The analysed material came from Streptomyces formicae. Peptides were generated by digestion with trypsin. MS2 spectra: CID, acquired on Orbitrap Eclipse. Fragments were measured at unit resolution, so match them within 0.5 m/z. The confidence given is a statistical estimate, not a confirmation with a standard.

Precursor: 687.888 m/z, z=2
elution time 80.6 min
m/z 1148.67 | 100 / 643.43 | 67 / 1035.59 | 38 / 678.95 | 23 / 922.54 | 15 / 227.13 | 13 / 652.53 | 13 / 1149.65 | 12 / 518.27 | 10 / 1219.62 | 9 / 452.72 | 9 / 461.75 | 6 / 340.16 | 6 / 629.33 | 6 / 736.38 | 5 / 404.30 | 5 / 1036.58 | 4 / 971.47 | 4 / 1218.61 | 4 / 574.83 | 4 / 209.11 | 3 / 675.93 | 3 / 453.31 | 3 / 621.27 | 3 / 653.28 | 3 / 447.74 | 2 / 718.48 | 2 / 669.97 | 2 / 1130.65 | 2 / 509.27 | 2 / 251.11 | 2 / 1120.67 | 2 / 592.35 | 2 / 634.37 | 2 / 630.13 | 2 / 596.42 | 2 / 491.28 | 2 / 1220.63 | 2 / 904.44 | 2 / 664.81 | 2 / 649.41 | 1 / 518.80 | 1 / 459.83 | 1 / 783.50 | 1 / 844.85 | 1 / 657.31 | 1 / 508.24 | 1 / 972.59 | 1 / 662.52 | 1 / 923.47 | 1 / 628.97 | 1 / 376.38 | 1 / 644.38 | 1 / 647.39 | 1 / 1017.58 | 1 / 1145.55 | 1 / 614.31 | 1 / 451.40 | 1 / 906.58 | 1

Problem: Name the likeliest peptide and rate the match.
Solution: [TMTpro]-VSTGSWLIHA - very high

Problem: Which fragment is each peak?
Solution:
209.11 → y2-H2O
227.13 → y2
340.16 → y3
404.30 → b1
453.31 → y4
643.43 → b9²⁺
678.95 → precursor-H2O²⁺
718.48 → b5-H2O
736.38 → b5
922.54 → b6
923.47 → b6 iso1
971.47 → y9
972.59 → y9 iso1
1035.59 → b7
1036.58 → b7 iso1
1130.65 → b8-H2O
1148.67 → b8
1149.65 → b8 iso1

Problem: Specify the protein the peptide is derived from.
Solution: O-methyltransferase (KY5_6675, A0A291QJR9), residues 13 to 22.

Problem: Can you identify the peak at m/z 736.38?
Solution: m/z 736.38: b5, the first 5 residues (VSTGS), charge 1+.

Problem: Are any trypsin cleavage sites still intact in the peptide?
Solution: No missed sites.

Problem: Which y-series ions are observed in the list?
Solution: y2, y3, y4 and y9.